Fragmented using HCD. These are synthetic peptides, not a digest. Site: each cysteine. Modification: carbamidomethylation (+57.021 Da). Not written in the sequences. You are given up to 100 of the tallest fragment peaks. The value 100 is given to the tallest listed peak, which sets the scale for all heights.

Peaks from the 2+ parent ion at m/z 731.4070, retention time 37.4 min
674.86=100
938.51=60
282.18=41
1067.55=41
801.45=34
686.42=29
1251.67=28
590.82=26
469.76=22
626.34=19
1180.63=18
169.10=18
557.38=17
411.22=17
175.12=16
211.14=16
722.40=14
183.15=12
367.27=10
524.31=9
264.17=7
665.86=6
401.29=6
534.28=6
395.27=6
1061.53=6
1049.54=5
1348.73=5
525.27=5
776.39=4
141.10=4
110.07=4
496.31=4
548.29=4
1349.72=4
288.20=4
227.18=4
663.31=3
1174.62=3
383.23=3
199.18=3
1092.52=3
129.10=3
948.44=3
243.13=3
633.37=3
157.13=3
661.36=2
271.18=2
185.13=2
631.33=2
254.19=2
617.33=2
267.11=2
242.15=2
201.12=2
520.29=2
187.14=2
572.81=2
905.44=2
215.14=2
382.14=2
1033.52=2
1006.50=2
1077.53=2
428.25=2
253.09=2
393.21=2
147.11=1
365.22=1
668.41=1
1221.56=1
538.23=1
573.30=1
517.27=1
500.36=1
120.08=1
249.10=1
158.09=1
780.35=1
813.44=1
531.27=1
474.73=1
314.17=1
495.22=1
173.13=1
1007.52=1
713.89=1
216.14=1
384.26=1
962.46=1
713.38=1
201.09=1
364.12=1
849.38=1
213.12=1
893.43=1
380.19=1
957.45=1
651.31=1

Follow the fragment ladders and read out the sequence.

The precursor is at m/z 731.4070, its charge is 2+, and its neutral mass is 1460.799 Da.

y series, read from the C-terminus, starting from water plus a proton (19.018):
y1 175.12: +156.10 = R
y2 288.20: +113.08 = L/I
y3 401.29: +113.09 = L/I
y4 500.36: +99.07 = V
y5 557.38: +57.02 = G
y6 686.42: +129.04 = E
y7 801.45: +115.03 = D
y8 938.51: +137.06 = H
y9 1067.55: +129.04 = E
y10 1180.63: +113.08 = L/I
y11 1251.67: +71.04 = A
y12 1348.73: +97.06 = P
End of the y ladder to MH+: 113.08 = L/I

Beginning at a proton (1.007), read the b ions from the N-terminus:
b2 211.14: +210.13 = tentatively L/I + P, order unknown
b3 282.18: +71.04 = A
b4 395.27: +113.09 = L/I
b5 524.31: +129.04 = E
b6 661.36: +137.05 = H
b7 776.39: +115.03 = D
b8 905.44: +129.05 = E
b9 962.46: +57.02 = G
b10 1061.53: +99.07 = V
b11 1174.62: +113.09 = L/I
From the end of the b ladder to the whole peptide (MH+, less water): 269.18 = tentatively L/I + R, order unknown

Answer: the peptide is LPALEHDEGVLLR, with calculated mass 1460.799 Da. The ladders do not distinguish L from I.

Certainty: 99%
Peak assignments: 175.12 [y1+], 288.20 [y2+], 401.29 [y3+], 500.36 [y4+], 557.38 [y5+], 686.42 [y6+], 801.45 [y7+], 938.51 [y8+], 469.76 [y8++], 1067.55 [y9+], 534.28 [y9++], 1180.63 [y10+], 590.82 [y10++], 1251.67 [y11+], 626.34 [y11++], 1348.73 [y12+], 674.86 [y12++], 211.14 [b2+], 282.18 [b3+], 395.27 [b4+], 524.31 [b5+], 661.36 [b6+], 776.39 [b7+], 905.44 [b8+], 962.46 [b9+], 1061.53 [b10+], 531.27 [b10++], 1174.62 [b11+], 158.09 [y1-NH3+], 271.18 [y2-NH3+], 384.26 [y3-NH3+], 668.41 [y6-H2O+], 1049.54 [y9-H2O+], 525.27 [y9-H2O++], 617.33 [y11-H2O++], 665.86 [y12-H2O++], 264.17 [b3-H2O+], 183.15 [a2+], 254.19 [a3+], 367.27 [a4+], 496.31 [a5+], 633.37 [a6+], 722.40 [precursor-H2O++], 141.10 [internal-PA-CO], 157.13 [internal-AL-CO], 169.10 [internal-PA], 185.13 [internal-AL], 199.18 [internal-LL-CO], 215.14 [internal-LE-CO], 227.18 [internal-LL], 243.13 [internal-LE], 249.10 [internal-EH-H2O], 253.09 [internal-HD], 267.11 [internal-EH], 314.17 [internal-ALE], 364.12 [internal-EHD-H2O], 380.19 [internal-LEH], 382.14 [internal-EHD], 411.22 [internal-PALE], 495.22 [internal-LEHD], 548.29 [internal-PALEH], 663.31 [internal-PALEHD], 110.07 [Imm-H]